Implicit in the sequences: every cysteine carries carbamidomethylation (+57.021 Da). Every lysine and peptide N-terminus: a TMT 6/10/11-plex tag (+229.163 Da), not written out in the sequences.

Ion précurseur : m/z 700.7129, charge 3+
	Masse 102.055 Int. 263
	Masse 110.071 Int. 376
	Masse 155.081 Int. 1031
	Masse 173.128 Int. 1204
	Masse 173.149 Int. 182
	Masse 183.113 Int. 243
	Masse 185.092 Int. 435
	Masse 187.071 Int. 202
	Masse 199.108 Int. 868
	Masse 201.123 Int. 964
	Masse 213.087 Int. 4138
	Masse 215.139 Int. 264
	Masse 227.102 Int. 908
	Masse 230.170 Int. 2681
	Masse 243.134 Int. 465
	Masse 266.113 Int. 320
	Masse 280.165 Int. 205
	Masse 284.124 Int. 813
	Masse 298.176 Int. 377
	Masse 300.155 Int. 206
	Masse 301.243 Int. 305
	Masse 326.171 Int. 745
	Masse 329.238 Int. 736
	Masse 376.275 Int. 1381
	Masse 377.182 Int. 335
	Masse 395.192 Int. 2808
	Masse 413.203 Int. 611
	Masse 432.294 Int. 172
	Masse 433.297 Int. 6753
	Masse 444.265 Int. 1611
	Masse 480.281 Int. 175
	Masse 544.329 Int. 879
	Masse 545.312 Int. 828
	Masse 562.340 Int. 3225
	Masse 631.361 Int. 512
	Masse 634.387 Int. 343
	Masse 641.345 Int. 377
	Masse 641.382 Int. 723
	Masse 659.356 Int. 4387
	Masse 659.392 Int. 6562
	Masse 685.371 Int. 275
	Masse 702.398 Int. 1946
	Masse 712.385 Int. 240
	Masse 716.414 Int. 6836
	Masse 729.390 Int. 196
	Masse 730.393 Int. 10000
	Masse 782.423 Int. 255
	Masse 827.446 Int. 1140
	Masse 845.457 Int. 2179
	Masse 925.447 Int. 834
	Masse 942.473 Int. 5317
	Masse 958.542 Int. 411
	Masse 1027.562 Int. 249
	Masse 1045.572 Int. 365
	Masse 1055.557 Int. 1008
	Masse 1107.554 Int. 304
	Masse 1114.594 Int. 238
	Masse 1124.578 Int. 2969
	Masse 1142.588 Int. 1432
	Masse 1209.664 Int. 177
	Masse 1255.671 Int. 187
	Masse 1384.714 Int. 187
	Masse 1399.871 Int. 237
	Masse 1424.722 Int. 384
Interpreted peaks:
| m/z | ion |
|---|---|
| 376.275 | y1 |
| 433.297 | y2 |
| 562.340 | y3 |
| 659.392 | y4 |
| 716.414 | y5 |
| 845.457 | y6 |
| 958.542 | y7 |
| 1045.572 | y8 |
| 329.238 | b1 |
| 444.265 | b2 |
| 545.312 | b3 |
| 659.356 | b4 |
| 730.393 | b5 |
| 827.446 | b6 |
| 942.473 | b7 |
| 1055.557 | b8 |
| 1142.588 | b9 |
| 1255.671 | b10 |
| 1384.714 | b11 |
| 544.329 | y3-H2O |
| 641.382 | y4-H2O |
| 1027.562 | y8-H2O |
| 641.345 | b4-H2O |
| 712.385 | b5-H2O |
| 925.447 | b7-NH3 |
| 1124.578 | b9-H2O |
| 1424.722 | b12-NH3 |
| 301.243 | a1 |
| 631.361 | a4 |
| 702.398 | a5 |
| 1114.594 | a9 |
| 155.081 | internal-GP |
| 173.128 | internal-LS-CO |
| 183.113 | internal-LS-H2O |
| 185.092 | internal-PD-CO |
| 187.071 | internal-EG |
| 199.108 | internal-PE-CO |
| 201.123 | internal-LS |
| 213.087 | internal-PD |
| 215.139 | internal-LE-CO |
| 227.102 | internal-PE |
| 243.134 | internal-LE |
| 284.124 | internal-APD |
| 300.155 | internal-LEG |
| 326.171 | internal-PDL |
| 413.203 | internal-PDLS |
| 102.055 | imm E |
| 230.170 | whole tag |
Assignment: VDTNAPDLSLEGPEGK [confident, 99%]
Calculated mass: 2099.1152 Da
Matched intensity: 92%
Bonds covered: 15 of 15
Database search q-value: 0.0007
Species: Homo sapiens
Order not shown by the fragments: none

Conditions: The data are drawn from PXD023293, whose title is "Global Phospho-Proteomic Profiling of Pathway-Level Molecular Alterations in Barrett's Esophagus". The sample was prepared from Homo sapiens. Recorded for this sample: material: esophageal biopsy; multiplexed: Barrett's esophagus, paired adjacent normal and non-Barrett's control biopsies. The protease here was trypsin. MS used: Q Exactive HF-X. Fragment m/z values are singly charged equivalents where a charge could be assigned, and as recorded otherwise.